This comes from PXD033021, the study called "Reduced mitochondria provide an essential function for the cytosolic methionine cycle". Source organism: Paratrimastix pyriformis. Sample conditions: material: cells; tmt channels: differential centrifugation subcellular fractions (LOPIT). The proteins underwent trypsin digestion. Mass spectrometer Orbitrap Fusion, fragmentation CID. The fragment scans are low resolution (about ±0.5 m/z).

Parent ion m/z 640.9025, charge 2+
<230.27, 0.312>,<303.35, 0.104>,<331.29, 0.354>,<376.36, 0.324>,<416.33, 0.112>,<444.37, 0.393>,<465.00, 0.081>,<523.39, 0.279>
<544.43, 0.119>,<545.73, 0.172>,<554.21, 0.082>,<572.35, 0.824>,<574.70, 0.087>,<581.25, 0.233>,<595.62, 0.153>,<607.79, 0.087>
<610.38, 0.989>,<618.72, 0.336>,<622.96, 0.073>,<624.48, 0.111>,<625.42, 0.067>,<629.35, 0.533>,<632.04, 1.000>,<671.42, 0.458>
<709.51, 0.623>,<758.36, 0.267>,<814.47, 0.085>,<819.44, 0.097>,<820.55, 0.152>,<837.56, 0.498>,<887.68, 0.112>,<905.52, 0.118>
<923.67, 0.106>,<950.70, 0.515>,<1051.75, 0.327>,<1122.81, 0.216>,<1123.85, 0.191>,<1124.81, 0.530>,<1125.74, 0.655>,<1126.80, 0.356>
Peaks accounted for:
376.36: y1
523.39: y2
610.38: y3
709.51: y4
837.56: y5
950.70: y6
331.29: b1
444.37: b2
572.35: b3
671.42: b4
905.52: b6
820.55: y5-17
303.35: a1
416.33: a2
544.43: a3
632.04: precursor-18^2
Sequence: [+229.1629]-TLQVSFK[+229.1629] (99%)
Mods: a TMT 6/10/11-plex tag on the N-terminus and a TMT 6/10/11-plex tag on K7; Monoisotopic mass: 1279.7906 Da; Error: -0.1 ppm; Intensity explained: 57%; Cleavages seen: 6 of 6; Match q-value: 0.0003; Observed mass: 1279.790 Da; Order not shown by the fragments: none